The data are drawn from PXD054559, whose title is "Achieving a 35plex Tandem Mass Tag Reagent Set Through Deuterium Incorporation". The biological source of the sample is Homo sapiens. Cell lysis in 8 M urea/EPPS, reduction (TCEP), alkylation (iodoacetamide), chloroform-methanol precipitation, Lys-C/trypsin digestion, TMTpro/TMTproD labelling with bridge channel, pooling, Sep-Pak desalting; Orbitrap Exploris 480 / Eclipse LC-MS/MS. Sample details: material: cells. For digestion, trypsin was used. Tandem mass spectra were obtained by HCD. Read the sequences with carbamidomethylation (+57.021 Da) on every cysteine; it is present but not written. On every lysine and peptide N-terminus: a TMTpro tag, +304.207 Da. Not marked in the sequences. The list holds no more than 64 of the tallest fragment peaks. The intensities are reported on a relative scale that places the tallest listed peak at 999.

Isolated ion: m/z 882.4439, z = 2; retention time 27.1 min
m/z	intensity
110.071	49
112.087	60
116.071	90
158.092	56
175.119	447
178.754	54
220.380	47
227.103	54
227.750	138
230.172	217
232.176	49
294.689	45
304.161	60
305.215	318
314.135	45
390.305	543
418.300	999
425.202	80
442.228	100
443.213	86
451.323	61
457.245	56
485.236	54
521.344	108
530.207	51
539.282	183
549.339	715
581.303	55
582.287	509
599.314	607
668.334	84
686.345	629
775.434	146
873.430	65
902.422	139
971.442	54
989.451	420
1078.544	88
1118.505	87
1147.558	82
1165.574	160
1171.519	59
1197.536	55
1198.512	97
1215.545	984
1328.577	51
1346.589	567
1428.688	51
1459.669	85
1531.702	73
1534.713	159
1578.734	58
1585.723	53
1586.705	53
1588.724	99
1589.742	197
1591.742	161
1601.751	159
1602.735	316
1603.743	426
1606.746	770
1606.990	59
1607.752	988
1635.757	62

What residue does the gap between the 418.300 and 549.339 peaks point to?
That is a gap of 131.039, so it matches methionine (M) (residue mass 131.040).

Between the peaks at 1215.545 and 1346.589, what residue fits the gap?
A residue mass of 131.040, that of methionine (M), matches the observed gap of 131.044.

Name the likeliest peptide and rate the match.
IMPESSESPPTER 0.99

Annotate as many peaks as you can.
112.087 (immonium R-NH3), 158.092 (y1-NH3), 175.119 (y1), 227.103 (internal-PE), 304.161 (y2), 305.215 (whole tag), 314.135 (internal-PES), 390.305 (a1), 418.300 (b1), 425.202 (internal-PPTE), 485.236 (y4-NH3), 521.344 (a2), 530.207 (internal-PESSE), 549.339 (b2), 581.303 (y5-H2O), 582.287 (y5-NH3), 599.314 (y5), 668.334 (y6-H2O), 686.345 (y6), 775.434 (b4), 873.430 (parent-H2O^2+), 902.422 (y8), 971.442 (y9-H2O), 989.451 (y9), 1078.544 (b7), 1118.505 (y10), 1147.558 (b8-H2O), 1165.574 (b8), 1197.536 (y11-H2O), 1198.512 (y11-NH3), 1215.545 (y11), 1328.577 (y12-H2O), 1346.589 (y12)

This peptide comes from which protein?
Spindlin-2A (SPIN2A, Q99865), residues 188 to 200; number of other genes with the same peptide: 1.

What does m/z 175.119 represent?
m/z 175.119: y1, the last residue (R), charge 1+.

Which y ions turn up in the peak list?
y1, y2, y5, y6, y8, y9, y10, y11 and y12.

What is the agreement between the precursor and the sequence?
From the calculated m/z, 882.4439, an error of 0.0 ppm follows.